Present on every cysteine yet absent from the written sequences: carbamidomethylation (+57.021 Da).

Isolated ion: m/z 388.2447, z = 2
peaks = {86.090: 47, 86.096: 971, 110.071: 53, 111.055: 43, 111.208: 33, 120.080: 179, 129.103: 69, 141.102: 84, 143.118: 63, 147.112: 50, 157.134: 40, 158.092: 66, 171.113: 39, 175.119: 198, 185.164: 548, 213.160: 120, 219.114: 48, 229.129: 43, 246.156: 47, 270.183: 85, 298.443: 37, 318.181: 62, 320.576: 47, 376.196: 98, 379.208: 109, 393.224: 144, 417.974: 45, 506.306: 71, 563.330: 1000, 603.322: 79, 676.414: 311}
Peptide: VLGIFAR
Certainty: 99%
Competing matches: none in contention
Chemical formula: C37H62N10O8; Matched intensity: 85%; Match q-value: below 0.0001; Protein match: Predicted phosphotransferase to Ser/Thr protein kinases (Rmet_0435, Q1LRA5); Organism: Cupriavidus metallidurans; Order not shown by the fragments: none
Explained peaks: 86.096 = Imm-L/I, 120.080 = Imm-F, 143.118 = int LG-CO, 158.092 = y1-NH3, 171.113 = int LG, 175.119 = y1, 185.164 = a2, 213.160 = b2, 219.114 = int FA, 229.129 = y2-NH3, 246.156 = y2, 270.183 = b3, 318.181 = int GIF, 376.196 = y3-NH3, 393.224 = y3, 506.306 = y4, 563.330 = y5, 676.414 = y6

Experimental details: The sample was sourced from Cupriavidus metallidurans CH34. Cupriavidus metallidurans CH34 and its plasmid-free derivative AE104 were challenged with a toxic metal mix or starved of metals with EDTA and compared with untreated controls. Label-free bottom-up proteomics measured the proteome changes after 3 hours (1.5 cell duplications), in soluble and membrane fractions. The sample: medium: Tris-buffered mineral salt medium with sodium gluconate. Proteins were cut into peptides with trypsin. Note that the data were acquired on Orbitrap Exploris 480 with HCD fragmentation.